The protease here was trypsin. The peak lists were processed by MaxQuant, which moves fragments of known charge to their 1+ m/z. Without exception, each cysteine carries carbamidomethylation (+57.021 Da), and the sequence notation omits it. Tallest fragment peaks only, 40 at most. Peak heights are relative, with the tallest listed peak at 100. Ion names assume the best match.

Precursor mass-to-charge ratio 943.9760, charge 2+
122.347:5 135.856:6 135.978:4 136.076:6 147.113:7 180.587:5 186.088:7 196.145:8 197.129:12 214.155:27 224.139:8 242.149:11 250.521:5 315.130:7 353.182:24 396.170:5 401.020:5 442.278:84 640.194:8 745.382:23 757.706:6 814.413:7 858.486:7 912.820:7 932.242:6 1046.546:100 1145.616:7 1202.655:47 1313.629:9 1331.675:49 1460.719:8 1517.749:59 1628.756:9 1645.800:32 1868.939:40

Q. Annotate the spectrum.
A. 442.278 is y4, 745.382 is y7 +STD, 1046.546 is y10 +TSL, 1145.616 is y11 +V, 1331.675 is y13 +EG, 1460.719 is y14 +E, 1517.749 is y15 +G, 1645.800 is y16 +Q, 242.149 is b2 +QI, 224.139 is b2-H2O, 353.182 is b3-NH3, 1313.629 is b13-NH3, 214.155 is a2, 186.088 is int QG, 315.130 is int QGE

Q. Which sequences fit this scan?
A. QIQGEEGVTSLSTDGPLR
Confidence: 99%